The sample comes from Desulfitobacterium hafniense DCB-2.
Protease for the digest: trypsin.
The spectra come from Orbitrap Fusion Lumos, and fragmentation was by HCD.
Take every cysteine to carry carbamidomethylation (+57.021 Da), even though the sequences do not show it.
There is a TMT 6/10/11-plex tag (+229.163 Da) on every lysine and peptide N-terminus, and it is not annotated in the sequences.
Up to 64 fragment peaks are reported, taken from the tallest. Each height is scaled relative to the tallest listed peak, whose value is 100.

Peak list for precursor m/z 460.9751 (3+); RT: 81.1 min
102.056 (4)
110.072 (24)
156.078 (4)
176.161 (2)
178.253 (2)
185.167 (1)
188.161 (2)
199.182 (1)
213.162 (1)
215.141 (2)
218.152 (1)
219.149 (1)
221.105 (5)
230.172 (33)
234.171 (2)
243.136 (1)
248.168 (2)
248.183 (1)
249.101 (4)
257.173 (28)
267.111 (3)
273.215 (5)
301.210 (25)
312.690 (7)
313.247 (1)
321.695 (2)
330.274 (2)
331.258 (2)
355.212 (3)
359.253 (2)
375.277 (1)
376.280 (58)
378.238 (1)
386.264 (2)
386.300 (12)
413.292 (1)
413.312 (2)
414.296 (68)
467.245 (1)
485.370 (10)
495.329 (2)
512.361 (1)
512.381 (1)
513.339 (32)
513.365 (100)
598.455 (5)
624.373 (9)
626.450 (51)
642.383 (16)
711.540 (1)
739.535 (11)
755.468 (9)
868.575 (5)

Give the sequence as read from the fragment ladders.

For the precursor at m/z 460.9751 in charge state 3+, the neutral mass is 1379.903 Da.

With water plus a proton (19.018) as the starting point, the y ladder from the C-terminus reads:
y1 376.280: +357.262 = K(+229.16)
y2 513.339: +137.059 = H
y3 642.383: +129.044 = E
y4 755.468: +113.085 = L/I
Between the last y ion and the whole peptide (MH+): 625.44 = a stretch of undetermined residues

b ions, from the N-terminus, starting at a proton (1.007):
b1 301.210: +300.203 = A with the terminal +229.16
b2 414.296: +113.086 = L/I
b3 513.365: +99.069 = V
b4 626.450: +113.085 = L/I
b5 739.535: +113.085 = L/I
b6 868.575: +129.040 = E
How far from the last b ion to MH+ minus water? 494.33 = a gap, perhaps H + K(+229.16)

It matches AIVILEHK, which is 1379.891 Da by calculation. Telling L from I takes more than these masses.

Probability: 99%
Interpreted peaks: 376.28: y(1), 513.34: y(2), 257.17: y(2)++, 642.38: y(3), 321.70: y(3)++, 755.47: y(4), 378.24: y(4)++, 301.21: b(1), 414.30: b(2), 513.37: b(3), 626.45: b(4), 739.54: b(5), 868.58: b(6), 359.25: y(1)-NH3, 495.33: y(2)-H2O, 624.37: y(3)-H2O, 312.69: y(3)-H2O++, 273.22: a(1), 386.30: a(2), 485.37: a(3), 598.46: a(4), 711.54: a(5), 185.17: internal IV-CO, 213.16: internal IV, 215.14: internal LE-CO, 243.14: internal LE, 249.10: internal EH-H2O, 267.11: internal EH, 102.06: imm E, 110.07: imm H, 230.17: whole tag